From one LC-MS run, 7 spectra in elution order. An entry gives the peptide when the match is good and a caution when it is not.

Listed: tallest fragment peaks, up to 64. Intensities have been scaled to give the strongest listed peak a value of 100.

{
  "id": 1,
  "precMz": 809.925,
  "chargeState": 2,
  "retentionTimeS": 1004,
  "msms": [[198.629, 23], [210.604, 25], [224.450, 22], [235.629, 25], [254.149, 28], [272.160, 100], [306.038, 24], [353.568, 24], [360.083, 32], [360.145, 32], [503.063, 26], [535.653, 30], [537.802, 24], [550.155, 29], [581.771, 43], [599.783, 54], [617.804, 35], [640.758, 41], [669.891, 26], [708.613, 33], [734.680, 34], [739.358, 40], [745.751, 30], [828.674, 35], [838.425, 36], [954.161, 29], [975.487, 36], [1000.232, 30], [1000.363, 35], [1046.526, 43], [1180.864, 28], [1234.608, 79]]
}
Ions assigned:
739.358	y6
838.425	y7
975.487	y8
1046.526	y9
1234.608	y11
617.804	y11^2+
272.160	b3
254.149	b3-H2O
Best match: GITISTAHVEYQTAK, probability 90%

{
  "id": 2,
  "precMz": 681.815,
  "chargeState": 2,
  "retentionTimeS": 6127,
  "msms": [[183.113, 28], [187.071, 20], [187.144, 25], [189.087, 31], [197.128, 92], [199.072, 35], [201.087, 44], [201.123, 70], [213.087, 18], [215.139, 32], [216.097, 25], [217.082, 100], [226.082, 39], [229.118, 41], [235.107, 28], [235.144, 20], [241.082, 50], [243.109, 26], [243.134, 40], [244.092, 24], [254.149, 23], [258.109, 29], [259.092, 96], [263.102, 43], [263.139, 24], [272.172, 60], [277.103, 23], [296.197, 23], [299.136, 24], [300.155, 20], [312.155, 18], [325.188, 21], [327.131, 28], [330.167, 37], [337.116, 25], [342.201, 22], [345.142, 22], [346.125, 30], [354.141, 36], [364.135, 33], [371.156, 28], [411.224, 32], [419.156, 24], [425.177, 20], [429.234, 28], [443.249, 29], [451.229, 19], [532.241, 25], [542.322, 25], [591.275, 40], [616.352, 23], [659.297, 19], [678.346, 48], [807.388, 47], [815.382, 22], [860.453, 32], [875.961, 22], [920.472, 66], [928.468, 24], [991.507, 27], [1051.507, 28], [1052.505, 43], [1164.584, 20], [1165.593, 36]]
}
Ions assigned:
277.103	y2
364.135	y3
201.123	b2
443.249	b4
542.322	b5
928.468	b9
259.092	y2-H2O
346.125	y3-H2O
183.113	b2-H2O
296.197	b3-H2O
Best match: LSIEVEAEGASEE, probability 99%

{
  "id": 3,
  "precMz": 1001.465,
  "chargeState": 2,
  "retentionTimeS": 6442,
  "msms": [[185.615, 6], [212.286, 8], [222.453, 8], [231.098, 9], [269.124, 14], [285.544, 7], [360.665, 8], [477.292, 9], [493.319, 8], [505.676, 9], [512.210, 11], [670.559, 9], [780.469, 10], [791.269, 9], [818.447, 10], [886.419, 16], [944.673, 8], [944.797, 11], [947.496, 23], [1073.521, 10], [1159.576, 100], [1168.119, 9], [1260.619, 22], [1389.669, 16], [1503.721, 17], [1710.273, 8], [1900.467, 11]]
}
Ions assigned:
818.447	y7
947.496	y8
1159.576	y10
1260.619	y11
1389.669	y12
1503.721	y13
886.419	y16^2+
231.098	b2
269.124	internal PGN
512.210	internal PGNNE
Best match: TEPGNNETPDEQLMASIR, probability 90%

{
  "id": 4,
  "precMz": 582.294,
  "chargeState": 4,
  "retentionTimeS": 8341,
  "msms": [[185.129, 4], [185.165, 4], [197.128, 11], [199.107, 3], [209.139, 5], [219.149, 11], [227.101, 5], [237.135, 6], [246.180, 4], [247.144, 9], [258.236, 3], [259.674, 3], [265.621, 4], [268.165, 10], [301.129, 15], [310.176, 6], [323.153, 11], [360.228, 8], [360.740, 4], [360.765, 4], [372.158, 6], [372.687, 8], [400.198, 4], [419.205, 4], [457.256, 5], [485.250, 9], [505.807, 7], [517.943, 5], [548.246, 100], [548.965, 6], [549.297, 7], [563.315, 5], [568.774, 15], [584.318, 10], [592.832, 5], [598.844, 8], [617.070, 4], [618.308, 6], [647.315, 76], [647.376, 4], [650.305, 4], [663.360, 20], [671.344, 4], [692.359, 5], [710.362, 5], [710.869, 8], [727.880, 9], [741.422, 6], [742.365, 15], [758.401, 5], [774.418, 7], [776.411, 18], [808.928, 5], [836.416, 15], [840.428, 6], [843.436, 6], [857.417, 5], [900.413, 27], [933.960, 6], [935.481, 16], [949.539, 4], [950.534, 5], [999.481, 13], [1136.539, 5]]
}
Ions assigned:
246.180	y2
900.413	y8
999.481	y9
1136.539	y10
568.774	y10^2+
650.305	y11^2+
742.365	y13^2+
840.428	y15^2+
548.246	b4
647.315	b5
372.687	b6^2+
843.436	b7
563.315	y5-CH4SO
692.359	y6-CH4SO
836.416	y8-CH4SO
935.481	y9-CH4SO
618.308	y11-CH4SO^2+
710.362	y13-CH4SO^2+
265.621	b4-H2O^2+
185.129	internal AI
197.128	internal VP
209.139	internal HV-CO
237.135	internal HV
268.165	internal PVA
301.129	internal YH
400.198	internal YHV
419.205	internal RFD
485.250	internal AIYH
710.869	y13-CH4SO^2+ iso1
Best match: ERFDVPVAIYHVSGEYAM(ox)VK, probability 90%

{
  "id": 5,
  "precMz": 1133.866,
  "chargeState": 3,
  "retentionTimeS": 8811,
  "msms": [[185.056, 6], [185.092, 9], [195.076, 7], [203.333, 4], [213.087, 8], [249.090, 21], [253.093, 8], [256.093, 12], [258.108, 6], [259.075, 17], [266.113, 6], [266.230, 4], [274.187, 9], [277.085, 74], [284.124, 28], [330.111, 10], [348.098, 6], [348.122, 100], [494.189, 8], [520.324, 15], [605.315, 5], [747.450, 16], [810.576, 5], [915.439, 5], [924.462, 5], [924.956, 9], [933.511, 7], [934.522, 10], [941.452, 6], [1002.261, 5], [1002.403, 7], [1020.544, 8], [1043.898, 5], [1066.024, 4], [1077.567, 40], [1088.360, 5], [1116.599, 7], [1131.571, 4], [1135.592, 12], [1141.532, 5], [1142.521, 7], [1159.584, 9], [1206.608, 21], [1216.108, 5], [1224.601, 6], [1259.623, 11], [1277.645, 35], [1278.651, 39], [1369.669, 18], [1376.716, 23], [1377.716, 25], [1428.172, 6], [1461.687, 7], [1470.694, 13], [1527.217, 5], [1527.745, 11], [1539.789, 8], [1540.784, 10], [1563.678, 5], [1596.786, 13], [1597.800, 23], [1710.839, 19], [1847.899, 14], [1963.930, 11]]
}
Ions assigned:
274.187	y2
520.324	y4
747.450	y6
933.511	y8
1020.544	y9
1077.567	y10
1206.608	y11
1277.645	y12
1376.716	y13
1539.789	y14
1596.786	y15
1710.839	y16
1847.899	y17
924.462	y17^2+
277.085	b2
348.122	b3
1461.687	y28-NH3^2+
213.087	b2-CH4SO
259.075	b2-H2O
284.124	b3-CH4SO
330.111	b3-H2O
249.090	a2
253.093	internal DH
258.108	internal AEG
1278.651	y12 iso1
1377.716	y13 iso1
1540.784	y14 iso1
1597.800	y15 iso1
Best match: M(ox)EALSDGYAEGLALDHNGYVAEGSGENIFVVR, probability 90%

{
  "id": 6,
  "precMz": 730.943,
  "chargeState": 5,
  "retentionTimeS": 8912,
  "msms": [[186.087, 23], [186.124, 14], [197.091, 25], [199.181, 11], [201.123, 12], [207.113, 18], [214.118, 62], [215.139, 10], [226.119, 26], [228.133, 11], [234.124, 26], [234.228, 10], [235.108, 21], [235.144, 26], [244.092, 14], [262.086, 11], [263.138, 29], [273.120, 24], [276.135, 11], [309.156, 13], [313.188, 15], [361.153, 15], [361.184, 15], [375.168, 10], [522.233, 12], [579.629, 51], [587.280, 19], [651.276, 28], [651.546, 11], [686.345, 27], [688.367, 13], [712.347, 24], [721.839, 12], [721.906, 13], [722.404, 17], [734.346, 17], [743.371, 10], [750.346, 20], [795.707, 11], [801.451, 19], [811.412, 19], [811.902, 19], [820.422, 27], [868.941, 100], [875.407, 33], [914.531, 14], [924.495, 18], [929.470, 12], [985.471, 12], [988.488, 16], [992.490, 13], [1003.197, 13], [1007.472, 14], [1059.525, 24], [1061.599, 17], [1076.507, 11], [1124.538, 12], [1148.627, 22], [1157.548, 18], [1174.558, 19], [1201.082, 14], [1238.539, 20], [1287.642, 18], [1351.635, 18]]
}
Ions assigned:
522.233	y4
651.276	y5
750.346	y6
992.490	y8
1238.539	y10
1351.635	y11
811.902	y14^2+
1157.548	y20^2+
1201.082	y21^2+
214.118	b2
361.184	b3
587.280	y5-CH4SO
686.345	y6-CH4SO
1059.525	y9-CH4SO
1174.558	y10-CH4SO
1287.642	y11-CH4SO
197.091	b2-NH3
186.124	a2
273.120	internal SGQ
Best match: VNFSGQFFDAHSYGVDKETGIIDMNKVEEM(ox)AR, probability 90%

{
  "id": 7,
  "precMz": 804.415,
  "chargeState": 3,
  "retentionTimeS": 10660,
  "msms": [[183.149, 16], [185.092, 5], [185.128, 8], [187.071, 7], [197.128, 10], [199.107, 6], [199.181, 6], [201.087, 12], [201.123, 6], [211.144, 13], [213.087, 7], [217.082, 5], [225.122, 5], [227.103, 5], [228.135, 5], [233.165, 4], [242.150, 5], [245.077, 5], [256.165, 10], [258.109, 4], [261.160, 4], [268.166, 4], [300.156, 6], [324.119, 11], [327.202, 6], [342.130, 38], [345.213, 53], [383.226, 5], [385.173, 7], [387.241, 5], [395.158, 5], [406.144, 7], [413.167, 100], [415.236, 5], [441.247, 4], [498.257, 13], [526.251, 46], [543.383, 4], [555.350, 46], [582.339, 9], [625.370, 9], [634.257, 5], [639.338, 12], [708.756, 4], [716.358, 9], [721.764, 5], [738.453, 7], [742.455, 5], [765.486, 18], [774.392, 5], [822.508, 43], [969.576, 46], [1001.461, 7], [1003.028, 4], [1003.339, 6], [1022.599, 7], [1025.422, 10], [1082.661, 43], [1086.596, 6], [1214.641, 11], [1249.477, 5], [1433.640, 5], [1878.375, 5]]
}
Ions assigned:
1001.461	y9
185.128	b2
256.165	b3
738.453	b9
201.123	y2-NH3
Best match: ALAIAGGIAAIMTGQAYVTSADM(ox)AK, probability 55%

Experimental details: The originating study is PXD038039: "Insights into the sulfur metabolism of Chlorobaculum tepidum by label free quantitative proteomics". The sample derives from Chlorobaculum tepidum TLS. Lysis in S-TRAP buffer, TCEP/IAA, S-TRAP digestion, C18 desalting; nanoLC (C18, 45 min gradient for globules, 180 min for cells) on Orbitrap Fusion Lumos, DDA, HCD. Sample details: material: whole cell lysate; time: 20 hours post incubation. Proteins were subjected to digestion with trypsin. The spectra were recorded with HCD fragmentation.